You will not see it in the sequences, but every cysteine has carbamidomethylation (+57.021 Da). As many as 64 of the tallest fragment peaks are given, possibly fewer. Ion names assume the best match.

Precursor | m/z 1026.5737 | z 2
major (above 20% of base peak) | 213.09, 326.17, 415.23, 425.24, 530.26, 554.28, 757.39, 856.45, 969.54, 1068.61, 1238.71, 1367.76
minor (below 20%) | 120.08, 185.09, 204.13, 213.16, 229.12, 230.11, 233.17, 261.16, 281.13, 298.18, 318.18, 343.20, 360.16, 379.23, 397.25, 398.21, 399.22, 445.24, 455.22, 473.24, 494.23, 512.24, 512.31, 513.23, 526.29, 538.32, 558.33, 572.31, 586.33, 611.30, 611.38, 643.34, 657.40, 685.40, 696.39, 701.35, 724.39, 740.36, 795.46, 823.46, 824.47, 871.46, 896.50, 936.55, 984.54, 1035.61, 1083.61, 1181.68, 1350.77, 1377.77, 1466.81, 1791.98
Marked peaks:
mz,ion
204.13,y2+
318.18,y3+
415.23,y4+
530.26,y5+
643.34,y6+
757.39,y7+
856.45,y8+
969.54,y9+
1068.61,y10+
1181.68,y11+
1238.71,y12+
1367.76,y13+
1466.81,y14+
1791.98,y17+
896.50,y17++
261.16,b2+
473.24,b4+
586.33,b5+
685.40,b6+
871.46,b8+
984.54,b9+
1083.61,b10+
398.21,y4-NH3+
512.24,y5-H2O+
513.23,y5-NH3+
740.36,y7-NH3+
526.29,y10-NH3++
233.17,a2+
445.24,a4+
558.33,a5+
657.40,a6+
185.09,PD-CO internal
213.09,PD internal
213.16,LV internal
229.12,DL internal
326.17,PDL internal
360.16,FPD internal
425.24,PDLV internal
554.28,PDLVE internal
120.08,imm. F
Proposed peptide: IFPDLVEGLVLVNIDPNGK
Posterior probability: 99%
Modified residues: none
Calculated monoisotopic mass: 2051.1303 Da
Precursor error: +1.2 ppm
Explained intensity: 81%
Bond coverage: 15 of 18
Protein: Protein NDRG4 (NDRG4, Q9ULP0)
Precursor neutral mass: 2051.133 Da
Residues whose order the peaks leave open: I1-F2, P3-D4, G18-K19

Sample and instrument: The sample originates from Homo sapiens. The method of fragmentation was HCD.